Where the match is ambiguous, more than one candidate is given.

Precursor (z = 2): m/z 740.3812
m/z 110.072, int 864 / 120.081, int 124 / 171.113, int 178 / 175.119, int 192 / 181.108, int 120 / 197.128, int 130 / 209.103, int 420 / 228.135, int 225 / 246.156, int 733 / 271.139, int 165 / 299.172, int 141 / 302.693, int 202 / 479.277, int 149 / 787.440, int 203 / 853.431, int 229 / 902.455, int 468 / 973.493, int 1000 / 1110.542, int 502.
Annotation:
* 175.119 = y(1) +R
* 246.156 = y(2) +A
* 787.440 = y(7)
* 902.455 = y(8) +D
* 973.493 = y(9) +A
* 1110.542 = y(10) +H
* 171.113 = b(2) +VA
* 228.135 = b(3) +G
* 299.172 = b(4) +A
* 181.108 = internal-AH-CO
* 209.103 = internal-AH
* 271.139 = internal-AGAA
* 110.072 = immonium H
Top hit: VAGAAHADEVLAEAR (firm, 99%)
Calculated mass: 1478.7478 Da
Mass error: +0.1 ppm
Share of listed intensity explained: 86%
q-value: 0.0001
Order not fixed by the main ion series: V1-A2, E9-E13

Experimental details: Sample origin: Microbacterium sp. LEw-1055. Experimental condition: strain: Viu22. The protein sample was treated with trypsin for digestion. The mass spectrometer was Q Exactive HF.